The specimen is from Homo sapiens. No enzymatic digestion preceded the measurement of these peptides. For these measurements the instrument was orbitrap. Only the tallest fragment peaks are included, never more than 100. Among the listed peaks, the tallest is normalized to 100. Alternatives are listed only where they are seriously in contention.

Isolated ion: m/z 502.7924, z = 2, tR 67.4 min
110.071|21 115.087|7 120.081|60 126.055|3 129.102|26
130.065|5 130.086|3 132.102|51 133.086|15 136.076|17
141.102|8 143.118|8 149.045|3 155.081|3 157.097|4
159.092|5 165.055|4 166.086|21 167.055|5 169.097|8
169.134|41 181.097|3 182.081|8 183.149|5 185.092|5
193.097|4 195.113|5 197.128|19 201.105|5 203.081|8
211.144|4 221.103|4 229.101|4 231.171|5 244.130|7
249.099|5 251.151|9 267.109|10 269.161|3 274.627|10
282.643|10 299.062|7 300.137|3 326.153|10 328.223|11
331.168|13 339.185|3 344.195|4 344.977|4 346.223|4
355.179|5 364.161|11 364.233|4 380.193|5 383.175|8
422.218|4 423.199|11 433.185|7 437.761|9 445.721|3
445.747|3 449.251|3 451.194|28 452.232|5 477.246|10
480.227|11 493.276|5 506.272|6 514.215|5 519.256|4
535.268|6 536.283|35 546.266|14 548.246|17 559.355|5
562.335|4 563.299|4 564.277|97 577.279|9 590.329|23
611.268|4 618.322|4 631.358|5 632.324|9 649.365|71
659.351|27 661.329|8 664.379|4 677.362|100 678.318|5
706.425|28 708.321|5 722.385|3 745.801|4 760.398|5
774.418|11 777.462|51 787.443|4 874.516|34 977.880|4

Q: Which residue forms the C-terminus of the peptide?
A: L/I, leucine or isoleucine.

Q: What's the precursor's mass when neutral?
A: Taking the proton mass 1.00728 off the m/z and then multiplying by 2 gives 1003.570 Da.

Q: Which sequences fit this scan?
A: SPEHLLPVL - 99%

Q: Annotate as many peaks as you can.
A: 132.10 = y1, 231.17 = y2, 328.22 = y3, 185.09 = b2, 451.19 = b4, 564.28 = b5, 282.64 = b5(2+), 677.36 = b6, 339.19 = b6(2+), 774.42 = b7, 433.19 = b4-18, 546.27 = b5-18, 659.35 = b6-18, 157.10 = a2, 423.20 = a4, 536.28 = a5, 649.37 = a6, 364.16 = PEH internal, 364.23 = HLL internal, 380.19 = EHL internal, 477.25 = PEHL internal, 493.28 = EHLL internal, 590.33 = PEHLL internal, 110.07 = immonium H

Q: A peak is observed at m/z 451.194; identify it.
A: What appears at m/z 451.194 is b4, namely the first 4 residues (SPEH), charge 1+.

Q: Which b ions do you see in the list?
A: b2, b4, b5, b6 and b7.

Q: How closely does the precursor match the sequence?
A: Theoretical m/z = 502.7924, thus error = 0.0 ppm.